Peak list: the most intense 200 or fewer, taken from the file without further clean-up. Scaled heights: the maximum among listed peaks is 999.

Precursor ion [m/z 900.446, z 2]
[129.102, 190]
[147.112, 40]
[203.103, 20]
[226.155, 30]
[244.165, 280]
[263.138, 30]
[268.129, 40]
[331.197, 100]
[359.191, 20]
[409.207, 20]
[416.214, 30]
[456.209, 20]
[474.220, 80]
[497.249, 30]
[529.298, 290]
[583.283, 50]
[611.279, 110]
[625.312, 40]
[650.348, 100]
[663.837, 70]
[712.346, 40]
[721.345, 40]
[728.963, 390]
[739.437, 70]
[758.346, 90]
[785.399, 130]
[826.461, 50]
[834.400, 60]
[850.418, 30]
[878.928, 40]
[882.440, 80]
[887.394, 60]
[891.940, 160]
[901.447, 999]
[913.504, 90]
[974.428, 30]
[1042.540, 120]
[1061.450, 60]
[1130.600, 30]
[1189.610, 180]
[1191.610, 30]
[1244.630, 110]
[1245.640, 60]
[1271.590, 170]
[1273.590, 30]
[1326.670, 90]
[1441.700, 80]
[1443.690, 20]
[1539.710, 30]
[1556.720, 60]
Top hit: TEKN[Deamidated]HFESSPLPTSPK
Posterior probability: 0.99
Modified residues: deamidation on N4
Elemental formula: C79H122N20O28
Protein match: Potassium voltage-gated channel subfamily B member 1 (Kcnb1, Q03717)
Location: 791-806
Organism: Mus musculus
Precursor neutral mass: 1798.877 Da
Residues the ladder does not order: T1-E2, P10-L11, P12-T13
Ion assignments: 129.102 (y1-18); 147.112 (y1); 203.103 (a2); 226.155 (y2-18); 244.165 (y2); 331.197 (y3); 359.191 (b3); 456.209 (b4-18); 474.220 (b4); 529.298 (y5); 583.283 (a5); 611.279 (b5); 663.837 (y12^2); 712.346 (y13-18^2); 721.345 (y13^2); 739.437 (y7); 758.346 (b6); 785.399 (y14^2); 826.461 (y8); 887.394 (b7); 891.940 (precursor-17^2); 913.504 (y9); 974.428 (b8); 1042.540 (y10); 1061.450 (b9); 1189.610 (y11); 1271.590 (b11); 1326.670 (y12); 1441.700 (y13); 1539.710 (b14-17); 1556.720 (b14)

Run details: The specimen is from Mus musculus. Sample conditions: material: brain. Cleavage enzyme: trypsin. MS used: Q Exactive.